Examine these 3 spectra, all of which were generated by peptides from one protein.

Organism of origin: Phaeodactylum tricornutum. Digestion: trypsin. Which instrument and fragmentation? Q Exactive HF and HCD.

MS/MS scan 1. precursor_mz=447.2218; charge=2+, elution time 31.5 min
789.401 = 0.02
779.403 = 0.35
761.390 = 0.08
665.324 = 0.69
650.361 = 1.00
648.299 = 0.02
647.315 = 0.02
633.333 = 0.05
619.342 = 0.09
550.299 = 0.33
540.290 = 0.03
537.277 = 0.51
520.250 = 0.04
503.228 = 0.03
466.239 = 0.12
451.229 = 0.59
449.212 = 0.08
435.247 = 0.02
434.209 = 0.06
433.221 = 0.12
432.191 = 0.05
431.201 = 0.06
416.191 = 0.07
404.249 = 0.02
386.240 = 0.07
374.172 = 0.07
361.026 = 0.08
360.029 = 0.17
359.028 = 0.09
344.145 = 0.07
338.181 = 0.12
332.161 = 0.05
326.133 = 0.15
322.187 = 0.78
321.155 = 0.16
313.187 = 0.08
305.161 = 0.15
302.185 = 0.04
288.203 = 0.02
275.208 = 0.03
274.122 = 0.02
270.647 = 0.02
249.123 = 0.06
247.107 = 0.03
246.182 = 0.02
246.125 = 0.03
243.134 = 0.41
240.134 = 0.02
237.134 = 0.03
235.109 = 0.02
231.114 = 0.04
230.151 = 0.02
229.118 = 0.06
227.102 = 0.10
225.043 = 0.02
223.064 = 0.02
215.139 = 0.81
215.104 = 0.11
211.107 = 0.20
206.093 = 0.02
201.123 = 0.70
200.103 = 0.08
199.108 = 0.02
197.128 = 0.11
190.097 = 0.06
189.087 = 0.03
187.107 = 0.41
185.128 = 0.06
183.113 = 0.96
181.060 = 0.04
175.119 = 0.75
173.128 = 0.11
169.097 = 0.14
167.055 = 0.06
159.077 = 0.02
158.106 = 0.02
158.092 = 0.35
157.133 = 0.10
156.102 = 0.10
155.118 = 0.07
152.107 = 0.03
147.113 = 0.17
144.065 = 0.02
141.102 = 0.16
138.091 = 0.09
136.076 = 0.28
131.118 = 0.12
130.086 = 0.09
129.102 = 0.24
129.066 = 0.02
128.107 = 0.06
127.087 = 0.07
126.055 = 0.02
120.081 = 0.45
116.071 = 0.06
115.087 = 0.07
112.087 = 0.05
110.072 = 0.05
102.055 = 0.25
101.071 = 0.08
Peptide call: EVDVEFR, near certain
Peak labels: 102.055 -> a1, 112.087 -> imm(R-NH3), 120.081 -> imm(F), 158.092 -> y1-NH3, 175.119 -> y1, 201.123 -> a2, 211.107 -> b2-H2O, 229.118 -> b2, 305.161 -> y2-NH3, 322.187 -> y2, 326.133 -> b3-H2O, 344.145 -> b3, 433.221 -> y3-H2O, 451.229 -> y3, 550.299 -> y4, 647.315 -> y5-H2O, 648.299 -> y5-NH3, 665.324 -> y5
Probable second peptide in the scan: LELAQYR/2 at m/z 446.75, with 243.134 -> b2, 338.181 -> y2, 466.239 -> y3, 537.277 -> y4, 650.361 -> y5, 779.403 -> y6

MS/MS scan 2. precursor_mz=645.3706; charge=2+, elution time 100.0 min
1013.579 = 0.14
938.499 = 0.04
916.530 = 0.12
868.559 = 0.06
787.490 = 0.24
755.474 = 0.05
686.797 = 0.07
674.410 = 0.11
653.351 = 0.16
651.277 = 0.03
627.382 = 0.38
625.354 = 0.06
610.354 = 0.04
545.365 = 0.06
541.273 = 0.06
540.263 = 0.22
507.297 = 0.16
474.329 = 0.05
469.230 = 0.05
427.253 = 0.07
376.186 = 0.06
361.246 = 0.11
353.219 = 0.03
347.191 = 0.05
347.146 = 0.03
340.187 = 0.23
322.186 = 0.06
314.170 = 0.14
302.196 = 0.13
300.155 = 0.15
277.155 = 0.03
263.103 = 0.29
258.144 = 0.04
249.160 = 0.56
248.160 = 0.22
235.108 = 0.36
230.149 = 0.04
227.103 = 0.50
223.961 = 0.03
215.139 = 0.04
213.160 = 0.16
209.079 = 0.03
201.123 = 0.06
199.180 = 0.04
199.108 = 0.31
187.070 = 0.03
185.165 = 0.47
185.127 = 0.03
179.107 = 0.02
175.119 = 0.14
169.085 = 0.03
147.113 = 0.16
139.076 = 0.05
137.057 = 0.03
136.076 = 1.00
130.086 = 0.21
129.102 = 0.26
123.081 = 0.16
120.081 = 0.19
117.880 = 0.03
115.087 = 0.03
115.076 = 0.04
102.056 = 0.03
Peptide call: YLPEIEALLTK, near certain
Peak labels: 102.056 -> imm(E), 129.102 -> y1-H2O, 130.086 -> y1-NH3, 136.076 -> imm(Y), 147.113 -> y1, 230.149 -> y2-H2O, 248.160 -> y2, 249.160 -> a2, 277.155 -> b2, 314.170 -> internal-IEA, 340.187 -> internal-LPE, 361.246 -> y3, 427.253 -> internal-IEAL, 469.230 -> internal-PEIE, 474.329 -> y4, 507.297 -> y9^2+, 540.263 -> internal-PEIEA, 545.365 -> y5, 653.351 -> internal-PEIEAL, 674.410 -> y6, 787.490 -> y7, 916.530 -> y8, 1013.579 -> y9

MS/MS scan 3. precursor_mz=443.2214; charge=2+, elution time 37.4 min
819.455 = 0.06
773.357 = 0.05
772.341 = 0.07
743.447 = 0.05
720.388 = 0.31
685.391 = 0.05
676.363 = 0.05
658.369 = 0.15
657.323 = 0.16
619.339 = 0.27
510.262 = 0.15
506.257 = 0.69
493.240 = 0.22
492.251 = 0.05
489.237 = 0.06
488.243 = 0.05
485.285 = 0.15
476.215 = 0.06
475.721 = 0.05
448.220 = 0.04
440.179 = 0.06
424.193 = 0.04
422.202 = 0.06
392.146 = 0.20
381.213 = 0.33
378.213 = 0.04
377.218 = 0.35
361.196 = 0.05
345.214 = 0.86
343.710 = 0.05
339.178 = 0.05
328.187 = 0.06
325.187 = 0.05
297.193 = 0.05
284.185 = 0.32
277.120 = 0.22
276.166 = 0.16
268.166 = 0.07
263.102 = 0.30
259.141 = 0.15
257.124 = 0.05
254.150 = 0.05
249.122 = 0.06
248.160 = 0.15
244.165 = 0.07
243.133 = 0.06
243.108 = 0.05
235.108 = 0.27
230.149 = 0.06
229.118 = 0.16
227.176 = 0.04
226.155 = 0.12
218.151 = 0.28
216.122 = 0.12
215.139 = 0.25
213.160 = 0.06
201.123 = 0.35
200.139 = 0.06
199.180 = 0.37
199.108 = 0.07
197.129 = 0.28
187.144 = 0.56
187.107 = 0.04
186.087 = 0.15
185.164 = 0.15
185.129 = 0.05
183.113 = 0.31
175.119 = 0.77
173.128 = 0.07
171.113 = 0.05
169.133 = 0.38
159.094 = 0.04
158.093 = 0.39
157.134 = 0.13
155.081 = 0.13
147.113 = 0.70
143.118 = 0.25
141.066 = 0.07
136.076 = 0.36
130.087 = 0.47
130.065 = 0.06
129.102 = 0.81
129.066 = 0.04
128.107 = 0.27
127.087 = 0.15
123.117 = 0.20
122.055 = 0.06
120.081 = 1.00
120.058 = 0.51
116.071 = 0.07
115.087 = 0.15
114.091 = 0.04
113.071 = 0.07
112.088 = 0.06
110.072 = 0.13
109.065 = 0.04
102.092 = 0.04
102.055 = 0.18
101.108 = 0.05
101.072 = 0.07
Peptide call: LDFEYAK, near certain
Peak labels: 101.108 -> imm(K), 102.055 -> imm(E), 120.081 -> imm(F), 129.102 -> y1-H2O, 130.087 -> y1-NH3, 136.076 -> imm(Y), 147.113 -> y1, 200.139 -> y2-H2O, 201.123 -> a2, 218.151 -> y2, 229.118 -> b2, 381.213 -> y3, 392.146 -> internal-DFE, 440.179 -> internal-FEY, 492.251 -> y4-H2O, 510.262 -> y4, 657.323 -> y5, 772.341 -> y6

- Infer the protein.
  Homoserine dehydrogenase (PTTT1_LOCUS54765, A0A8J9TFZ9).

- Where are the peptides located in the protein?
  YLPEIEALLTK (127-137), EVDVEFR (143-149), LDFEYAK (256-262).

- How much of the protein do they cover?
  covered=25; length=432 residues; coverage=6%